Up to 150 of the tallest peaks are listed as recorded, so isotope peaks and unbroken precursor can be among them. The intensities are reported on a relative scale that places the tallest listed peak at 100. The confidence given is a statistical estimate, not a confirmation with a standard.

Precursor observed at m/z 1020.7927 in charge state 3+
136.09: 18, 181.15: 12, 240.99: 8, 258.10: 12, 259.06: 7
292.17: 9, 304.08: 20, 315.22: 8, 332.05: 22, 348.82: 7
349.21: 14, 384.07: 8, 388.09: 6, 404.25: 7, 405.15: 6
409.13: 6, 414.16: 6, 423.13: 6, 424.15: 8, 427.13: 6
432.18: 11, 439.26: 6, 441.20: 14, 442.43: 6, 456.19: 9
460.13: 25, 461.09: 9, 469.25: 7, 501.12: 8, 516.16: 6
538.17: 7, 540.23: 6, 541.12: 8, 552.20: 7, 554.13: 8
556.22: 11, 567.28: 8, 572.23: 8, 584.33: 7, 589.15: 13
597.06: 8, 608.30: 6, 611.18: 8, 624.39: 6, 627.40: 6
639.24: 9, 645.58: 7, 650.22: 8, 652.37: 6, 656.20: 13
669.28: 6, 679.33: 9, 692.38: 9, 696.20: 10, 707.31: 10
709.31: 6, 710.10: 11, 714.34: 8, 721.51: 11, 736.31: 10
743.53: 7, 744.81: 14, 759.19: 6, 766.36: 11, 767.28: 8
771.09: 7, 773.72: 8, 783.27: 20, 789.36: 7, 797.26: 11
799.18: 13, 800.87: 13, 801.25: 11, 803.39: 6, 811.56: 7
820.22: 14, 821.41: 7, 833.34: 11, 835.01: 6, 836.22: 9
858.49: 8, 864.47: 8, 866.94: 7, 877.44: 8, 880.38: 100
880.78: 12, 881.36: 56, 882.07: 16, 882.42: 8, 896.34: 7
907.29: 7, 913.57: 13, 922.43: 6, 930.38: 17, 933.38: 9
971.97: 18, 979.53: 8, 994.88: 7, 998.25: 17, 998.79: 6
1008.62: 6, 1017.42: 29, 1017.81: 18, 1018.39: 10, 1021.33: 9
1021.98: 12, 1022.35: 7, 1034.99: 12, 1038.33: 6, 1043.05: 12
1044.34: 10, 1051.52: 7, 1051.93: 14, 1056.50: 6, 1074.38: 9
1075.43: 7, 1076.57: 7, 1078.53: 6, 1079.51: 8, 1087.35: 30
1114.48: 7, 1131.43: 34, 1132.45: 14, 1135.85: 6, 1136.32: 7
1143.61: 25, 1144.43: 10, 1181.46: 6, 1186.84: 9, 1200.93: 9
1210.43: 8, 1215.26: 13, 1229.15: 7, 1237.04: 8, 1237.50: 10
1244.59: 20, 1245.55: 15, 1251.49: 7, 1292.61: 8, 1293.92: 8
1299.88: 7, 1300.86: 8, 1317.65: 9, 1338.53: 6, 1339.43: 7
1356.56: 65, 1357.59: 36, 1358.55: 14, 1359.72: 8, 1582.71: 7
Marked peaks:
  696.20 y5
  783.27 y6 +S
  880.38 y7 +P
  1017.42 y8 +H
  1131.43 y9 +N
  1244.59 y10 +L
  1357.59 y11 +L
  800.87 y13 2+ +LE
  1143.61 y20 2+
  1237.04 y22 2+ +GE
  332.05 b3 +[Gln->pyro-Glu]-QGY
  460.13 b4 +Q
  589.15 b5 +E
  1074.38 b10
  258.10 y2-H2O
  516.16 y4-NH3
  1114.48 y9-NH3
  1582.71 y13-NH3
  304.08 a3
  432.18 a4
  572.23 b5-NH3 or y14 3+
  679.33 y11 2+ or y5-NH3
  1356.56 y24-H2O 2+ or y24-NH3 2+
  136.09 imm Y
  461.09 b4 isotope
  1075.43 b10 isotope
  1132.45 y9 isotope
  1245.55 y10 isotope
  1358.55 y11 isotope
Matches:
#1 [Gln->pyro-Glu]-QGYQEGENANNASDLELLNHPSYQETR [0.99]
PTMs: cyclisation to pyroglutamate on the N-terminus
Chemical formula: C128H190N38O50
Theoretical neutral mass: 3059.3493 Da
Precursor error: +2.3 ppm
Explained intensity: 35%
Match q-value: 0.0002
Species: Trichodesmium erythraeum
Neutral mass: 3059.356 Da
Residues whose order the peaks leave open: Q1-Y3, G6-E7, N8-N10, N11-D14, L15-E16, Y23-R27

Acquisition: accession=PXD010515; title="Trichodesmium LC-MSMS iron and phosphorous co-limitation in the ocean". The sample material stems from Trichodesmium erythraeum IMS101. Recorded for this sample: strain: IMS101. Protease used: trypsin. Instrument = Orbitrap Fusion. Fragments were measured at unit resolution, so match them within 0.5 m/z.